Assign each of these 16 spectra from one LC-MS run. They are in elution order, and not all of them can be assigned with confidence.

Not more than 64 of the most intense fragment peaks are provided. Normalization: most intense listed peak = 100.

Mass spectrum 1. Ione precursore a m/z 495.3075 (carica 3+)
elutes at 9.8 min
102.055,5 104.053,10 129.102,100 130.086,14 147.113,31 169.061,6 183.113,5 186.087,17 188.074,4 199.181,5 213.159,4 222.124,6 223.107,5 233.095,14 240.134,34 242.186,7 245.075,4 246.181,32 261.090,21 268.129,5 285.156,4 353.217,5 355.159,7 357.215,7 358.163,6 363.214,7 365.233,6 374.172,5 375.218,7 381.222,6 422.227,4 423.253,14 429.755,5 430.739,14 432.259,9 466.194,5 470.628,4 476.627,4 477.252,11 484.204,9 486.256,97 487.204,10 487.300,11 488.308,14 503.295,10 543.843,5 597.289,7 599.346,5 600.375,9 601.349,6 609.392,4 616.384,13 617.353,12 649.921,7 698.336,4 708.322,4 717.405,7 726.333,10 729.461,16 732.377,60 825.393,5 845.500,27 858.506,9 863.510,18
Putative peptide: no confident match
Neutral mass: 1482.901 Da

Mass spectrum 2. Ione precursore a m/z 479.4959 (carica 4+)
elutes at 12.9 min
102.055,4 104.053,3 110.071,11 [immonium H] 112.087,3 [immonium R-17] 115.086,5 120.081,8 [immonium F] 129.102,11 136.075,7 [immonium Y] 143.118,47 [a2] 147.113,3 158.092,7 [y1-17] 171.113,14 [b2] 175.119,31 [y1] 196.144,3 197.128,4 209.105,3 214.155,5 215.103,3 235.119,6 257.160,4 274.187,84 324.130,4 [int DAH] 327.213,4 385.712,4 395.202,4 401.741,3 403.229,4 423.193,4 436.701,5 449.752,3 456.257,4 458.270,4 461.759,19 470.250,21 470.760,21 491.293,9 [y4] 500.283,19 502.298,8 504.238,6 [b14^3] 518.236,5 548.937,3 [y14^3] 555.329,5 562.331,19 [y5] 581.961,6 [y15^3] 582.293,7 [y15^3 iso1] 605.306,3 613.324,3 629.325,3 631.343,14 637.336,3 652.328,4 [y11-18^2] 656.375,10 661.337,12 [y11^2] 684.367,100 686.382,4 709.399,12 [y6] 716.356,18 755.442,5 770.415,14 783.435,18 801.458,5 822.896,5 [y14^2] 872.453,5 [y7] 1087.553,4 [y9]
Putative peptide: AVVDAHPHTNYFASTKR at M+1
Reliability: 0.99
Matched intensity: 32%; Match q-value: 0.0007; Neutral mass: 1913.954 Da (M+1 peak)

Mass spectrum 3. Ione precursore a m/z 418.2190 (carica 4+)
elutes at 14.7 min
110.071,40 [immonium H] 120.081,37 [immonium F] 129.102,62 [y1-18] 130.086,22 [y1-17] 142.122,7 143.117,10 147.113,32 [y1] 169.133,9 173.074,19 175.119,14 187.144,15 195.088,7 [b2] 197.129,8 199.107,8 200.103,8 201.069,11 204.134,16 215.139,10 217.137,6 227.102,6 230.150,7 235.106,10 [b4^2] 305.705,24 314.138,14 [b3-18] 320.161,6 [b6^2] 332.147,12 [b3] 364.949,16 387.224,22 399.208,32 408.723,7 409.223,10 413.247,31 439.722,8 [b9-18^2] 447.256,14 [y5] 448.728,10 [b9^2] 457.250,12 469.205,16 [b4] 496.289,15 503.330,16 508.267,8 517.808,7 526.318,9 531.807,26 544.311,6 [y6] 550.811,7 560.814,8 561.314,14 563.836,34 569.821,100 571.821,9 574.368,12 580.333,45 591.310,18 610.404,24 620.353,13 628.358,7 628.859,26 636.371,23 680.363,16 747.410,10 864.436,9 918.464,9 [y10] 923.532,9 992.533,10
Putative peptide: HGHHIGLSGFT[Dehydrated]PAGTAK
Reliability: 0.55
Could also be: HGHHIGLS[Dehydrated]GFTPAGTAK (0.30)
Too few site-determining ions to place the modification firmly.
Neutral mass: 1668.847 Da

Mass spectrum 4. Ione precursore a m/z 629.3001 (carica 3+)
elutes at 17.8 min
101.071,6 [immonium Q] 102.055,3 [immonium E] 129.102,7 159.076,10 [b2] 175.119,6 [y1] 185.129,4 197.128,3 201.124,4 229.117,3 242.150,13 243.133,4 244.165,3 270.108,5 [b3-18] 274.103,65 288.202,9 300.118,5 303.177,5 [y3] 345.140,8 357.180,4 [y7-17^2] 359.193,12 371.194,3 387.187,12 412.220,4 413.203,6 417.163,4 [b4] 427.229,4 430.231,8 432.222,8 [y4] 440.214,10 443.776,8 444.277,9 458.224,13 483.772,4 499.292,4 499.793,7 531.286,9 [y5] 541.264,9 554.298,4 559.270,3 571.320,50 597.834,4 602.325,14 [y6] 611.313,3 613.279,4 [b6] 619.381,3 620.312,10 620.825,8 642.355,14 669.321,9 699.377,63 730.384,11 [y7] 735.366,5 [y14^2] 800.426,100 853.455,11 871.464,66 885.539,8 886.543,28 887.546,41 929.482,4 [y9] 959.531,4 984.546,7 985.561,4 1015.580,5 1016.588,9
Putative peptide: ASEEPVSEQQAQAVEGAR
Reliability: 0.90
Mass error: -1.5 ppm; Matched intensity: 12%; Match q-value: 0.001; Neutral mass: 1884.878 Da

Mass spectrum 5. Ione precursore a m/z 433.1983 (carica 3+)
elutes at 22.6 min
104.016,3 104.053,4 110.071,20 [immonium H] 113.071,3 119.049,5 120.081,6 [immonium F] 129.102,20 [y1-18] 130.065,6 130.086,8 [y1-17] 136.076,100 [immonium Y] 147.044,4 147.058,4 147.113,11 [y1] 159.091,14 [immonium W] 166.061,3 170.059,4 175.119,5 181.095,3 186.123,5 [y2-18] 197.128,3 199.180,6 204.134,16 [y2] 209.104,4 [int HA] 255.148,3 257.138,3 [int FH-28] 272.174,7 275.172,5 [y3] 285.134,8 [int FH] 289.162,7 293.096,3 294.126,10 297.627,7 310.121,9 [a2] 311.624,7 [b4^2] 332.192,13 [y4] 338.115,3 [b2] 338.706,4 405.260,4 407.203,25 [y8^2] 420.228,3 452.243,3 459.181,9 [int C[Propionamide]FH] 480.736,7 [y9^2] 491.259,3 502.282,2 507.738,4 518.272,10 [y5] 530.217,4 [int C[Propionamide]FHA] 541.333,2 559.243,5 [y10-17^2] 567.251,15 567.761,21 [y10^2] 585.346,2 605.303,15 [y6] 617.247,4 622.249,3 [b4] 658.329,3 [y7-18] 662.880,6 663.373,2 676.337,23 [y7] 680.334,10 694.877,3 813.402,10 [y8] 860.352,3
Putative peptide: YC[Propionamide]FHASWGAGK
Reliability: 0.90
Mass error: +1.6 ppm; Matched intensity: 71%; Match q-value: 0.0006; Neutral mass: 1296.573 Da

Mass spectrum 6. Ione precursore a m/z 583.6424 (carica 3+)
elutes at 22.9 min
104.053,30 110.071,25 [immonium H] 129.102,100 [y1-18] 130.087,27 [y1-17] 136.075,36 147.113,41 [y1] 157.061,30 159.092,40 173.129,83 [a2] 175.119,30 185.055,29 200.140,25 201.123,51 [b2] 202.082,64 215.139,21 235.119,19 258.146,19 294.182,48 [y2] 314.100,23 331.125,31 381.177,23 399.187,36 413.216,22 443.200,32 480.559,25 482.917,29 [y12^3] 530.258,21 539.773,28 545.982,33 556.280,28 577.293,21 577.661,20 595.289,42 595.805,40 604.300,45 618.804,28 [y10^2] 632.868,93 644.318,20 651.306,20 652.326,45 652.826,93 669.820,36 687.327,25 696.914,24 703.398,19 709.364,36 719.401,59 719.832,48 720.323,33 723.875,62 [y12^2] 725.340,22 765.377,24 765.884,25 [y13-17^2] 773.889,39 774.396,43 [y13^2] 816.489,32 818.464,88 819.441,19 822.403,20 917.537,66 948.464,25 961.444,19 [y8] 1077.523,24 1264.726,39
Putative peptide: SLTPLFKTGEHQDFK at M+1
Reliability: 0.90
Matched intensity: 25%; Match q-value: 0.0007; Neutral mass: 1747.905 Da (M+1 peak)

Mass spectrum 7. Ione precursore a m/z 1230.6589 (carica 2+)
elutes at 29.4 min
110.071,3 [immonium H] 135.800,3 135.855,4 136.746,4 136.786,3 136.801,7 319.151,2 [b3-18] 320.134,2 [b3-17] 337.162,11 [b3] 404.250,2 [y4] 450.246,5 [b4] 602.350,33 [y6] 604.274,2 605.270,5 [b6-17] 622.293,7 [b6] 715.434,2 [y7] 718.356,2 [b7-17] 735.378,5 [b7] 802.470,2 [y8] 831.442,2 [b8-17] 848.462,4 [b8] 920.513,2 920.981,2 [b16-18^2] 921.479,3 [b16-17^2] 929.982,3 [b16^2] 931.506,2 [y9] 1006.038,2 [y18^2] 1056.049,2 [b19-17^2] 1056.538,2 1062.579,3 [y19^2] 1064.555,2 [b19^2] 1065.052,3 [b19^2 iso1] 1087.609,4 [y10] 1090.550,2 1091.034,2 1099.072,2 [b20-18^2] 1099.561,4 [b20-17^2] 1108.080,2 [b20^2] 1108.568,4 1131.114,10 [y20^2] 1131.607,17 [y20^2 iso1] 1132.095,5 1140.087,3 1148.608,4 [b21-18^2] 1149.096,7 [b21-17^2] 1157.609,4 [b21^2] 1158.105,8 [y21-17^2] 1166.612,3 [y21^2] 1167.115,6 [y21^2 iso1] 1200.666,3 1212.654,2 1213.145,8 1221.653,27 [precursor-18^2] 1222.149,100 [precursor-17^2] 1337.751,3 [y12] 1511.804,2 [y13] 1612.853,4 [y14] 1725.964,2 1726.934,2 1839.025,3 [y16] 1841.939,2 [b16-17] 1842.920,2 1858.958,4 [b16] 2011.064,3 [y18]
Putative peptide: QAHIGDIITC[Propionamide]HIRESIPTASVK
Reliability: 0.75
Neutral mass: 2459.303 Da

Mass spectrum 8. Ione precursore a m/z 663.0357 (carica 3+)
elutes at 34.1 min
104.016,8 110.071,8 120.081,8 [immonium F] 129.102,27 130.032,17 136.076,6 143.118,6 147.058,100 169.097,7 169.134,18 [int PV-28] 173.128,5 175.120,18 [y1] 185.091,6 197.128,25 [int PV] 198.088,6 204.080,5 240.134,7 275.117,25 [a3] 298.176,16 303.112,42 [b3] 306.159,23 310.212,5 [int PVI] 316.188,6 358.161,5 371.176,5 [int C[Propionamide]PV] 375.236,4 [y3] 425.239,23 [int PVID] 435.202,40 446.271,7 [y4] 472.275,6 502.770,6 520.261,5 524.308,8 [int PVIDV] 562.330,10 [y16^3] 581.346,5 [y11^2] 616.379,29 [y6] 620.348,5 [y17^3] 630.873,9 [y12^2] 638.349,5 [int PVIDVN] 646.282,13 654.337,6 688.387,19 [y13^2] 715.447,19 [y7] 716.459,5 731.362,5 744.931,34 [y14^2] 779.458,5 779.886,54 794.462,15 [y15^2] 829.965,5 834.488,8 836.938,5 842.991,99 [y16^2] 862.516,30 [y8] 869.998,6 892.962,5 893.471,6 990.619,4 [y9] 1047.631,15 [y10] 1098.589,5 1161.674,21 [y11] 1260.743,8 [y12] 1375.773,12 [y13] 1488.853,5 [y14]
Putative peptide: AGC[Propionamide]PVIDVNGKFVGLALSR
Reliability: 0.70
Neutral mass: 1986.085 Da

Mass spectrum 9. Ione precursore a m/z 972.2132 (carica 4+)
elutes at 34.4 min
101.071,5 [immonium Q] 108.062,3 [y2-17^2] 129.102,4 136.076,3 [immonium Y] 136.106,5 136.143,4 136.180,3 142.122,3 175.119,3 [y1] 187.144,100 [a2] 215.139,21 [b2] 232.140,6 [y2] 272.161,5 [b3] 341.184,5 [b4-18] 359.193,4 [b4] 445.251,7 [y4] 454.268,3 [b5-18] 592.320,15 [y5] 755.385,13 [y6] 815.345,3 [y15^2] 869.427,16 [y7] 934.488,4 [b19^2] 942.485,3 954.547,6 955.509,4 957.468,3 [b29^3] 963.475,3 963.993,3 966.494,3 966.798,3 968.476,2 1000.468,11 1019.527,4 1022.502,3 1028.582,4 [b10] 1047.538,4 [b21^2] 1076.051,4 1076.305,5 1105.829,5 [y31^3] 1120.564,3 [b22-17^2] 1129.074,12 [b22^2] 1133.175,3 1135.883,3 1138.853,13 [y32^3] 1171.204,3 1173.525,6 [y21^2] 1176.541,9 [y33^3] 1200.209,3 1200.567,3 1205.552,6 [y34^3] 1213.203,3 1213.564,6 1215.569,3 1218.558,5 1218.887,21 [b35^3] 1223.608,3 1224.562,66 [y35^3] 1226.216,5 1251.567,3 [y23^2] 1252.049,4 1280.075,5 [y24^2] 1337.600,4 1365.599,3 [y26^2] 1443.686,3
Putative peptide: TIGSIVTRAEQGNGGVNGRPEYPCVGT[Dehydrated]ACM[Oxidation]NYFNVGR
Reliability: 0.50
Could also be: TIGSIVTRAEQGNGGVNGRPEYP[Oxidation]CVGT[Dehydrated]ACMNYFNVGR (0.30)
Too few site-determining ions to place the modification firmly.
Neutral mass: 3884.824 Da

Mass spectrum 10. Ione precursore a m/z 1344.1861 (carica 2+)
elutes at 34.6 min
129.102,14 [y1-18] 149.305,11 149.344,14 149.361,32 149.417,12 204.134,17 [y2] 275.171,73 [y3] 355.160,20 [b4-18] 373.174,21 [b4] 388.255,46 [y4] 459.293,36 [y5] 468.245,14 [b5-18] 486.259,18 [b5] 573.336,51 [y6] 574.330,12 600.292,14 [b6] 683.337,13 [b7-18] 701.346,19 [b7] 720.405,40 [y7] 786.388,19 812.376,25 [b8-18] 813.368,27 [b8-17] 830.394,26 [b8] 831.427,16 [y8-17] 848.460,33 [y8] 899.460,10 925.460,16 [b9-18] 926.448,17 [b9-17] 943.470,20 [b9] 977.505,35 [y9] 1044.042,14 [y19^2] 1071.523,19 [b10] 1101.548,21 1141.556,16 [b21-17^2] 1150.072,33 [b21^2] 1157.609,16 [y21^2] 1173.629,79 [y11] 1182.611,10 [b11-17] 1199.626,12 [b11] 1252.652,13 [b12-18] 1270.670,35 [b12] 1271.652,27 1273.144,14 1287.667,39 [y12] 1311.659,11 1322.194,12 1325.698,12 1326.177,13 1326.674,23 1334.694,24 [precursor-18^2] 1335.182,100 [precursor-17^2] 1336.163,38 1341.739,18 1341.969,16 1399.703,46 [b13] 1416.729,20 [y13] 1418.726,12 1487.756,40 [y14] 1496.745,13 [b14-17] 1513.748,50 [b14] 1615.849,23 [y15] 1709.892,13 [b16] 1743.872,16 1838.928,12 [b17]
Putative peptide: AATELNTELQKAENPVEQFNAIAGK at M+1
Reliability: 0.99
Matched intensity: 78%; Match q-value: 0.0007; Neutral mass: 2686.358 Da (M+1 peak)

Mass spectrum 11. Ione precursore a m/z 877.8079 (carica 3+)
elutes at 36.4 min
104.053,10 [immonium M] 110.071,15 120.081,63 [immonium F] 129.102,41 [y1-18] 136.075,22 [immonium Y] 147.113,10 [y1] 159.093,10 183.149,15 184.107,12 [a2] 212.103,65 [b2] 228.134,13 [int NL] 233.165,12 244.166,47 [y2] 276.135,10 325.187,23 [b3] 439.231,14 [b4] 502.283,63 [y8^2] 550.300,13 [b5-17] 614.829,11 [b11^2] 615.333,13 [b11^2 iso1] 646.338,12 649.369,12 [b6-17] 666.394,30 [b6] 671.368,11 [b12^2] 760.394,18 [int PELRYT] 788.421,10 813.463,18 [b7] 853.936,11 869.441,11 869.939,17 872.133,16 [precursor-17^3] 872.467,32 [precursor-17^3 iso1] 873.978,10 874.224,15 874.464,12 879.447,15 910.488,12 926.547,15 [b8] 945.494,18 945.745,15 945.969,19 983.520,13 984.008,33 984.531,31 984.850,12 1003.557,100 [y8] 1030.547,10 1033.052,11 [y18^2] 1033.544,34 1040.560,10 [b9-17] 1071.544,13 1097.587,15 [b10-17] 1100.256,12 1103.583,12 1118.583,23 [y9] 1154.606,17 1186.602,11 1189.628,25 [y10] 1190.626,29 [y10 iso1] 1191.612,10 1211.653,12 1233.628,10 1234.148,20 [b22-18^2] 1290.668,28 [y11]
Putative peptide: [Delta:H(2)C(2)]-ANLNKVFLMGNLTADPELRYTPK
Reliability: 0.90
Mass error: +4.9 ppm; Matched intensity: 64%; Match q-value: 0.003; Neutral mass: 2630.402 Da

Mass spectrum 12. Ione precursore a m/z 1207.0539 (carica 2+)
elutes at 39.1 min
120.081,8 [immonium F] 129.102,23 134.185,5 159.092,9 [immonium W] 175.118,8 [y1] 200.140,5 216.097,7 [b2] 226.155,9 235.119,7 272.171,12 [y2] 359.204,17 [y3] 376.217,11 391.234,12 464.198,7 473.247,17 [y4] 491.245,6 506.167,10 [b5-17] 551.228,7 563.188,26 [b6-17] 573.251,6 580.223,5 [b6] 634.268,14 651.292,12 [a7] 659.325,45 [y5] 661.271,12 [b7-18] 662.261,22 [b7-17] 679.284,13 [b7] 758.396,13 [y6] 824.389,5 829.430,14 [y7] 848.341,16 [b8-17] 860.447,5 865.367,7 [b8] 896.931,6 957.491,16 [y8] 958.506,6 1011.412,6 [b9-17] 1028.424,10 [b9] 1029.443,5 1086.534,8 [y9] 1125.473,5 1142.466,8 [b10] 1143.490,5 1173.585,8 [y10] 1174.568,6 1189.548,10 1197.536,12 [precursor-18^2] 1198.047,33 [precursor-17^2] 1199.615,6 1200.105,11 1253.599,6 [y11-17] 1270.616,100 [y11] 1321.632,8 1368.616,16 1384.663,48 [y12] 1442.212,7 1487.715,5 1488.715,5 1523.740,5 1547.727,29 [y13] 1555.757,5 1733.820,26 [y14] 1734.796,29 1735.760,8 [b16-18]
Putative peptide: QSCFGGVWYNPSEQAVWNSPR at M+1
Reliability: 0.99
Matched intensity: 69%; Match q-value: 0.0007; Neutral mass: 2412.093 Da (M+1 peak)

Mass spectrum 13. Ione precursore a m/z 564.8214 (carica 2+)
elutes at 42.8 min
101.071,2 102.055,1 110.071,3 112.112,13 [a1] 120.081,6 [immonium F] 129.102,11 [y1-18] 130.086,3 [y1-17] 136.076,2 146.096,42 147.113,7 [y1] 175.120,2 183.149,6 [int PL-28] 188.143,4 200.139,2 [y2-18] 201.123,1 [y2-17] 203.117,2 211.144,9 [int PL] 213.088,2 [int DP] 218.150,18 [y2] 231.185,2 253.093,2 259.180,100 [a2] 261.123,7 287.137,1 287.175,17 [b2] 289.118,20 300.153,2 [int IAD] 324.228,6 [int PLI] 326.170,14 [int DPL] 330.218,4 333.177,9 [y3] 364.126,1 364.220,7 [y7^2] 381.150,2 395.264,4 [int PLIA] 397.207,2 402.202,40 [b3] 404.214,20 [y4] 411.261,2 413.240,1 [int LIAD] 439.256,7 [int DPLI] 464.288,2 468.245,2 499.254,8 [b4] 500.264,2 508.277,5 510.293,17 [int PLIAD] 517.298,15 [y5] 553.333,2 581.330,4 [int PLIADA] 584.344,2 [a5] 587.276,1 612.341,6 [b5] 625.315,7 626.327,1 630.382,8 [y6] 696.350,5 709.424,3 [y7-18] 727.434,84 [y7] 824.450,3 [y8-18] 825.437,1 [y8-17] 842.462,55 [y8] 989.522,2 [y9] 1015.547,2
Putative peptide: [Delta:H(2)C(2)]-LFDPLIADAK
Reliability: 0.75
Neutral mass: 1127.628 Da

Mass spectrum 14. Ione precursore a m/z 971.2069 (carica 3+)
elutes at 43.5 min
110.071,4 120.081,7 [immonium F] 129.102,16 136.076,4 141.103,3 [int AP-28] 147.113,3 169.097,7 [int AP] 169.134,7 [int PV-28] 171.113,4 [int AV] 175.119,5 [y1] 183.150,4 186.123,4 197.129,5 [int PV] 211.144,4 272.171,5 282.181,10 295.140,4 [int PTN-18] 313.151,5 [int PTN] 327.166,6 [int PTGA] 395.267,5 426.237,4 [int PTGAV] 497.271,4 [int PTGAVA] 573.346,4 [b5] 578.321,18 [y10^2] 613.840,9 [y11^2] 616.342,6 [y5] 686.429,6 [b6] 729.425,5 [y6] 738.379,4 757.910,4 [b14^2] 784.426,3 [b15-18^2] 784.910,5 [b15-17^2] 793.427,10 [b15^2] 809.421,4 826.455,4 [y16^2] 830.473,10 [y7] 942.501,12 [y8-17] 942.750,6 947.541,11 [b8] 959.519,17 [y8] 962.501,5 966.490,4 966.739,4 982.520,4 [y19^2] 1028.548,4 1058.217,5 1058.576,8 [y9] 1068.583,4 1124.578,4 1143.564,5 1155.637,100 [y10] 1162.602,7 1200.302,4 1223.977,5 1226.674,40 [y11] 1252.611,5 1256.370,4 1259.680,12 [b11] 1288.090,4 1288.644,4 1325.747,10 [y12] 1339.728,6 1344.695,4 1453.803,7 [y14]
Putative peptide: TKVLMLNFPTNPTGAVAPVETLQEIAR at M+1
Reliability: 0.90
Matched intensity: 71%; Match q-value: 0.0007; Neutral mass: 2910.599 Da (M+1 peak)

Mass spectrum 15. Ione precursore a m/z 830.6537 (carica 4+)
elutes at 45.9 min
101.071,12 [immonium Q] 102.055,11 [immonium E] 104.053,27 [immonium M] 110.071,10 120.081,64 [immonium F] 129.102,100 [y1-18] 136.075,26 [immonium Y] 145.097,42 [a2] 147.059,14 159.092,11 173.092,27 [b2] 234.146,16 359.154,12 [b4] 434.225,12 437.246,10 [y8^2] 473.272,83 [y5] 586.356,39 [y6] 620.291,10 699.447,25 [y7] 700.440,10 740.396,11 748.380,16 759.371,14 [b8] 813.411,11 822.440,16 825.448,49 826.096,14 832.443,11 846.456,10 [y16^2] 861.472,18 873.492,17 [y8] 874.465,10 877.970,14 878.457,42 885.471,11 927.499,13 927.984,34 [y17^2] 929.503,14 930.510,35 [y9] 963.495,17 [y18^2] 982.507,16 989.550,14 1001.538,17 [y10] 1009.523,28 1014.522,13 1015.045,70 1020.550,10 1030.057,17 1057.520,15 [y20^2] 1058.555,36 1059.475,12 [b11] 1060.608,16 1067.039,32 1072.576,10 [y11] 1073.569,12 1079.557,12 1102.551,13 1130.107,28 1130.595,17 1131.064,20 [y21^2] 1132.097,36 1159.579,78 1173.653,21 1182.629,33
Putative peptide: ATGEVMGIADNFGMAYYKAQEAAGC[Propionamide]ILPTAGK
Reliability: 0.40
Neutral mass: 3318.586 Da

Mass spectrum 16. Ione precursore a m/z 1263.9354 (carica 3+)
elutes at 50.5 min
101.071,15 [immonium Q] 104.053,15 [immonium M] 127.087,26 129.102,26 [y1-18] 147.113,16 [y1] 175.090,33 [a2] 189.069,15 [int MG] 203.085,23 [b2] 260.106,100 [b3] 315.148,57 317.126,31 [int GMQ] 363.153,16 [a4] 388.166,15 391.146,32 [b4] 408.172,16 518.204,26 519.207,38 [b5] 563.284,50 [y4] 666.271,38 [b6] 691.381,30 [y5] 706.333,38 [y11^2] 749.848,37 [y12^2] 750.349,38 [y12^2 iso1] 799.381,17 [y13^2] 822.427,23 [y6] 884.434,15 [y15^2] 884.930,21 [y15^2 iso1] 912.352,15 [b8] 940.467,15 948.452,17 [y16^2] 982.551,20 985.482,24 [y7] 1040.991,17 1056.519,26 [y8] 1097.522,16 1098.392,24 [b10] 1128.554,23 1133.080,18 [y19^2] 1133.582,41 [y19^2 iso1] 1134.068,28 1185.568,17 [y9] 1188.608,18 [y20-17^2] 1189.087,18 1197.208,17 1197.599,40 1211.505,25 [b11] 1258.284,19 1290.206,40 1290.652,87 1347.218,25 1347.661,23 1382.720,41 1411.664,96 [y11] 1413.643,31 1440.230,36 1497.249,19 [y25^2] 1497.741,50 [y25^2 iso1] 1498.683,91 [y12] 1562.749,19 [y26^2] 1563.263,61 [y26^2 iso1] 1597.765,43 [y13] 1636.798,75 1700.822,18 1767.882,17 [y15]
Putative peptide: AMGMQFMDDAIWQKLQQGIVSPEEAYMKC[Propionamide]IEK
Reliability: 0.70
Neutral mass: 3788.784 Da

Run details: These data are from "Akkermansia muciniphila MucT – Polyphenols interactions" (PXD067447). The sample material stems from Akkermansia muciniphila ATCC BAA-835. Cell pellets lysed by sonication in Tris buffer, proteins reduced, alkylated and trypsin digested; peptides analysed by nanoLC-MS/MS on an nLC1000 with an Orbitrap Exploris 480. Experimental condition: strain: MucT (ATCC BAA-835); material: cells; medium: basal medium; treatment: vehicle control; time: 21 h. For digestion, trypsin was used. Instrument used: Orbitrap Exploris 480. Fragmentation used: HCD.